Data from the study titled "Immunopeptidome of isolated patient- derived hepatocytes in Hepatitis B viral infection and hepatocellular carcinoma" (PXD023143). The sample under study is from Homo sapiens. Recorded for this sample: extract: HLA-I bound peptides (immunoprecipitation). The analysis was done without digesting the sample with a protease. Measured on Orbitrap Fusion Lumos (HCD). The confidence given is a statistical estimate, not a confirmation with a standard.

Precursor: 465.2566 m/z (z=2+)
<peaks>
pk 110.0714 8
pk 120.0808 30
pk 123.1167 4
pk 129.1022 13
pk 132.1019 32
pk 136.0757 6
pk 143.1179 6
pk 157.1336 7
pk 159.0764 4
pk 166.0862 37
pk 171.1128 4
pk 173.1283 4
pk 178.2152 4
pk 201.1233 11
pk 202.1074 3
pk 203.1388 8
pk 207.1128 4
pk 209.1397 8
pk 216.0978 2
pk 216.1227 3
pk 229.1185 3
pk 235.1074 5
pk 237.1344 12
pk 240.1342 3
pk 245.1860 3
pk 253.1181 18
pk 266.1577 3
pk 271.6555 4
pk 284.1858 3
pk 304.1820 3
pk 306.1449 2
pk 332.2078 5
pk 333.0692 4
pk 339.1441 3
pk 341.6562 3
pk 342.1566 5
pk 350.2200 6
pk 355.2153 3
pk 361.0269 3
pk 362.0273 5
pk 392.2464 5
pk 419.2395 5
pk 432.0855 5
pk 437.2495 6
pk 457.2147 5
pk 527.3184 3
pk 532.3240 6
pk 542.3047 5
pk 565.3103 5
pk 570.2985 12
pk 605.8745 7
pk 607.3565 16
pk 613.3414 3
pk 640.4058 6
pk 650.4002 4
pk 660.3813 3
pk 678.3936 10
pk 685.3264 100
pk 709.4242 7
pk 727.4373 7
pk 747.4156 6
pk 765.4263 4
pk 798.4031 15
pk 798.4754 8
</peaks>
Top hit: DRQGIDIL, 0.65 / none of these, 0.35
Observed mass: 928.499 Da
Labelled peaks:
132.1019 → y1
245.1860 → y2
457.2147 → b4
542.3047 → a5
570.2985 → b5
685.3264 → b6
798.4031 → b7